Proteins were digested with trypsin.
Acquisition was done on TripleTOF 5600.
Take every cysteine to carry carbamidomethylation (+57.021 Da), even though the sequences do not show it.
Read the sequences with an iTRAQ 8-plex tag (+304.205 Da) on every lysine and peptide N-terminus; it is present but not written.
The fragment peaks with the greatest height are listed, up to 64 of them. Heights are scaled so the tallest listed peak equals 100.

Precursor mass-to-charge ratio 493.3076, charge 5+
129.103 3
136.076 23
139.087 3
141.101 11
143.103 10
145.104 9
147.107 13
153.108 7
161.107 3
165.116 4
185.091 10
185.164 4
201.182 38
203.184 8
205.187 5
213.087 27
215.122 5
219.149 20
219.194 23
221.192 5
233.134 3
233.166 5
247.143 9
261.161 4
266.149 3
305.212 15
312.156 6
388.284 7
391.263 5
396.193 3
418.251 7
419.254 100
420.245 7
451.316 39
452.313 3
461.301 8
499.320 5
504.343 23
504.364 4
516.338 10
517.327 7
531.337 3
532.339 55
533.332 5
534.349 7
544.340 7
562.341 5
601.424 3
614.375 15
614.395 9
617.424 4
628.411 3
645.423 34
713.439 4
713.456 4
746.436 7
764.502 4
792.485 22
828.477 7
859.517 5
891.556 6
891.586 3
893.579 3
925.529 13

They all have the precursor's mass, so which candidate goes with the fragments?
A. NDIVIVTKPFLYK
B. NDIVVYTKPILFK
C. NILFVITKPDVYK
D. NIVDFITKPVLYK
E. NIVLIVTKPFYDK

C, that is, NILFVITKPDVYK. Matched b and y ions: 5 for A, 4 for B, 10 for C, 5 for D and 3 for E.

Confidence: 99%
Explained peaks: 136.08 imm. Y, 185.09 PD-CO internal, 213.09 PD internal, 219.15 FV-CO internal, 233.17 LF-CO internal, 247.14 FV internal, 261.16 LF internal, 305.21 whole tag, 312.16 PDV internal, 391.26 a1, 419.25 b1, 451.32 y1, 504.34 a2, 532.34 b2, 614.38 y2, 617.42 a3, 645.42 b3, 713.46 y3, 746.44 TKPD internal, 792.49 b4, 828.48 y4, 891.56 b5, 925.53 y5